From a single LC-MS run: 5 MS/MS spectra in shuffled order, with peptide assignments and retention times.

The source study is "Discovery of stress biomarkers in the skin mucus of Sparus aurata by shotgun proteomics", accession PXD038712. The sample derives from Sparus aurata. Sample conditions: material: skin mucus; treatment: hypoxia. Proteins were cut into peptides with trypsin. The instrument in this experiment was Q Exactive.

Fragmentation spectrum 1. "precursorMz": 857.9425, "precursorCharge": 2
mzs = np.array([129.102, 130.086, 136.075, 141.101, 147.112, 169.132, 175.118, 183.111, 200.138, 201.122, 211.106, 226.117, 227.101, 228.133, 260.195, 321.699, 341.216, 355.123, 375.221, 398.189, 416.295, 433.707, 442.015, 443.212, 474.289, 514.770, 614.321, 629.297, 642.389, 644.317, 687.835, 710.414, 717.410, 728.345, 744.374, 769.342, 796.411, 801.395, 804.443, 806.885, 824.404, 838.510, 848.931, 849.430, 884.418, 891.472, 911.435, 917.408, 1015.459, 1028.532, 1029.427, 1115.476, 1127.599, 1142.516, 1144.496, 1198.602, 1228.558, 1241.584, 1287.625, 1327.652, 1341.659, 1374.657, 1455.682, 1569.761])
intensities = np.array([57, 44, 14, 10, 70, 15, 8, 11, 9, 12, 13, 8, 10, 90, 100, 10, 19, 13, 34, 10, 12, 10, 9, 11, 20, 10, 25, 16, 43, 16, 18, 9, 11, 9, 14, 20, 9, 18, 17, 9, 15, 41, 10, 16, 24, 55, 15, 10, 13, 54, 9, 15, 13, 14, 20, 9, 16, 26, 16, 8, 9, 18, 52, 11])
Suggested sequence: INLSC[Carbamidomethyl]VHSSSGVVDIK - firm
Peak assignments: y2 = 260.195, b2 = 228.133, y1 = 147.112, y1-H2O = 129.102, y9 = 891.472, y10 = 1028.532, b14 = 1455.682, y1-NH3 = 130.086, y3 = 375.221, b12 = 1241.584, y4 = 474.289, b3 = 341.216, y15(2+) = 801.395, y13 = 1374.657, y13(2+) = 687.835, y8 = 804.443, p-NH3(2+) = 849.430, y12(2+) = 644.317, y12 = 1287.625, b8 = 911.435, b7 = 824.404, b11 = 1142.516, y14(2+) = 744.374, y11 = 1127.599, b2-NH3 = 211.106, int LS = 201.122, y7 = 717.410, int LS-H2O = 183.111, y10(2+) = 514.770, p-H2O(2+) = 848.931, b14(2+) = 728.345, a2 = 200.138, a7 = 796.411
RT (min): 65.0

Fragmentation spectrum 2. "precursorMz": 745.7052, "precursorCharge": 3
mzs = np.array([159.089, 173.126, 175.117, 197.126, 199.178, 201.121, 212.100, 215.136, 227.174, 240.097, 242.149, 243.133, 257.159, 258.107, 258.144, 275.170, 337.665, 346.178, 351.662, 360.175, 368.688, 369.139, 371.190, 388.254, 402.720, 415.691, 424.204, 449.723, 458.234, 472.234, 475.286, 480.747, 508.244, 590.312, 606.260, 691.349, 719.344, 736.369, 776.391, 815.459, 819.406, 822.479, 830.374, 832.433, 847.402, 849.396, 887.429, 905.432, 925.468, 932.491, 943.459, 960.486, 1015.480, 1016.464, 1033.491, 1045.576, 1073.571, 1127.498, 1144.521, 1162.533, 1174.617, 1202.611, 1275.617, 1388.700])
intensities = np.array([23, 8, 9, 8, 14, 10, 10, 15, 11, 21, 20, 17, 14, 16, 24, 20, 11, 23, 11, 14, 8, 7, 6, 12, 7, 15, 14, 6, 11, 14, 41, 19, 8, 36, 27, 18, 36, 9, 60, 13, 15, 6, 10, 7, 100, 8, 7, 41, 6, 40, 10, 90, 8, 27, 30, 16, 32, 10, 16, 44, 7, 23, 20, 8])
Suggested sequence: GDRYNLQLLEQEWDSLQK - firm
Peak assignments: b7 = 847.402, b8 = 960.486, y6 = 776.391, y9 = 1162.533, y7 = 905.432, y4 = 475.286, a8 = 932.491, y5 = 590.312, b6 = 719.344, b9 = 1073.571, y8 = 1033.491, y8-NH3 = 1016.464, b5 = 606.260, y2-NH3 = 258.144, b10 = 1202.611, imm(W) = 159.089, int EQ-H2O = 240.097, y2 = 275.170, int LQ = 242.149, y10 = 1275.617, b8(2+) = 480.747, a6 = 691.349, int LE = 243.133, int EQ = 258.107, a9 = 1045.576, y9-H2O = 1144.521, b7-NH3(2+) = 415.691, int LE-CO = 215.136, a7 = 819.406, int LL-CO = 199.178, b8-NH3(2+) = 472.234, y2-H2O = 257.159, b6(2+) = 360.175, b7(2+) = 424.204, y3 = 388.254, int LL = 227.174, b6-NH3(2+) = 351.662, b7-NH3 = 830.374, int SL = 201.121, b8-NH3 = 943.459, y8-H2O = 1015.480, y8-H2O(2+) = 508.244, y11 = 1388.700, int SL-CO = 173.126, a10 = 1174.617, y7-H2O = 887.429, int LEQ = 371.190
RT (min): 142.5

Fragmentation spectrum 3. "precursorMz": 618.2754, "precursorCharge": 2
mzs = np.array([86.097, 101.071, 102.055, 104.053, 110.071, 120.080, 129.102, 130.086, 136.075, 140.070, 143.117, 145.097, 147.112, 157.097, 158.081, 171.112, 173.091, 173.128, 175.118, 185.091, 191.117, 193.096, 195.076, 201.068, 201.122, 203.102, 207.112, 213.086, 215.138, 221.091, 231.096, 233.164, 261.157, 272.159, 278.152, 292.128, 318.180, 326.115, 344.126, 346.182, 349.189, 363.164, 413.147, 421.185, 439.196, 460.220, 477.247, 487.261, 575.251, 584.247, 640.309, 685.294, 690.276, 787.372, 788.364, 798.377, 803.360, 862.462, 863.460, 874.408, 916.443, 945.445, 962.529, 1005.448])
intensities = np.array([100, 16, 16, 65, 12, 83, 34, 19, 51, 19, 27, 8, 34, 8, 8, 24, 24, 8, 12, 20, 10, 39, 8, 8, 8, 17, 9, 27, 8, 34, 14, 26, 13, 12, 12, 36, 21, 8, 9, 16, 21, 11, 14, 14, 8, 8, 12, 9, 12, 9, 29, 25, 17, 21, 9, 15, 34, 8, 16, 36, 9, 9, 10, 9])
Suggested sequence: ETMSFYQAMK - firm
Peak assignments: imm(F) = 120.080, imm(M) = 104.053, imm(Y) = 136.075, y7 = 874.408, y1-H2O = 129.102, y1 = 147.112, y5 = 640.309, b2-H2O = 213.086, y6 = 787.372, y3 = 349.189, y1-NH3 = 130.086, a2 = 203.102, a1 = 102.055, imm(Q) = 101.071, b2 = 231.096, y2 = 278.152, y4 = 477.247, int YQA = 363.164, y8 = 1005.448, b3-H2O = 344.126, y4-NH3 = 460.220
Probably mixed in: GYAFITYC[Carbamidomethyl]NK (2+), giving b2 = 221.091, y2 = 261.157, b3 = 292.128, y3 = 421.185, b4 = 439.196, y4 = 584.247, y5 = 685.294, y6 = 798.377, y7 = 945.445
RT (min): 75.6

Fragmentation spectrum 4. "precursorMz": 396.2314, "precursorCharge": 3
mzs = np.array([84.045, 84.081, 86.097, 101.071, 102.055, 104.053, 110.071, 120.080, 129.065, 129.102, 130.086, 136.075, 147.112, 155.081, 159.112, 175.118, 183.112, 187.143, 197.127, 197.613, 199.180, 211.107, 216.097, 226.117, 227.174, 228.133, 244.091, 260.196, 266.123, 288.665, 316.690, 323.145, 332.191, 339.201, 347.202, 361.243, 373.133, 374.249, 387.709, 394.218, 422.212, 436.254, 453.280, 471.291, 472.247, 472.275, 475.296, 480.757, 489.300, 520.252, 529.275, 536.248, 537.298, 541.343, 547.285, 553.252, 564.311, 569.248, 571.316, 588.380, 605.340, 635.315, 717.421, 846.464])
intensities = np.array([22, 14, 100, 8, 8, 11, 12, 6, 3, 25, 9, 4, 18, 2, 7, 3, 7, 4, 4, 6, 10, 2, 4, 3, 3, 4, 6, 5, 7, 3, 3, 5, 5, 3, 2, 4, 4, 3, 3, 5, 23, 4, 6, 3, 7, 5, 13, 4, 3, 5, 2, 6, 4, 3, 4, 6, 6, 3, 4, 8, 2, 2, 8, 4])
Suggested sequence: ILNEEITARK - firm
Peak assignments: imm(L/I) = 86.097, y1-H2O = 129.102, imm(E-H2O) = 84.045, y1 = 147.112, imm(K-NH3) = 84.081, y4 = 475.296, a2 = 199.180, y1-NH3 = 130.086, imm(E) = 102.055, y6 = 717.421, y5 = 588.380, y8-NH3(2+) = 472.247, y8(2+) = 480.757, y7 = 846.464, y9(2+) = 537.298, int NEE = 373.133, y3 = 374.249, b2 = 227.174
RT (min): 29.1

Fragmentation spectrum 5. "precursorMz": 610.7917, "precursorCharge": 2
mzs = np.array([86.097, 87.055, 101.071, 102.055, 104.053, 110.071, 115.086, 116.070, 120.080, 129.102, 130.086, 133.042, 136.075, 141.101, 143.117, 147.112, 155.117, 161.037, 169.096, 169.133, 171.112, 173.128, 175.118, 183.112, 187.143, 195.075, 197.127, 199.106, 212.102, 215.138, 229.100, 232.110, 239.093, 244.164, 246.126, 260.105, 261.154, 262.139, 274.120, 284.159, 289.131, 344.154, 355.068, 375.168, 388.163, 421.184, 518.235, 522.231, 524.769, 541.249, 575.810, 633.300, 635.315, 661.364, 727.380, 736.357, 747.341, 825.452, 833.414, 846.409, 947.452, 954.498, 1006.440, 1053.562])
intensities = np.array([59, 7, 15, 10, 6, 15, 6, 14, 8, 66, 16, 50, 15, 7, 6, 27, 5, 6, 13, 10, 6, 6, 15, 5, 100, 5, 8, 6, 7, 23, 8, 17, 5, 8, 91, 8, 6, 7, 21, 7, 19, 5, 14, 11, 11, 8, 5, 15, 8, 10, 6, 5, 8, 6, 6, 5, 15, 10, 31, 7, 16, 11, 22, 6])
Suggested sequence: C[Carbamidomethyl]INPTLTC[Carbamidomethyl]NK - firm
Peak assignments: a2 = 246.126, y1-H2O = 129.102, imm(L/I) = 86.097, a1 = 133.042, y7 = 833.414, y1 = 147.112, b2 = 274.120, y1-NH3 = 130.086, y8 = 947.452, y4 = 522.231, b3 = 388.163, int LTC[Carbamidomethyl] = 375.168, y3 = 421.184, y5 = 635.315, imm(N) = 87.055, y2 = 261.154, y6 = 736.357
RT (min): 31.8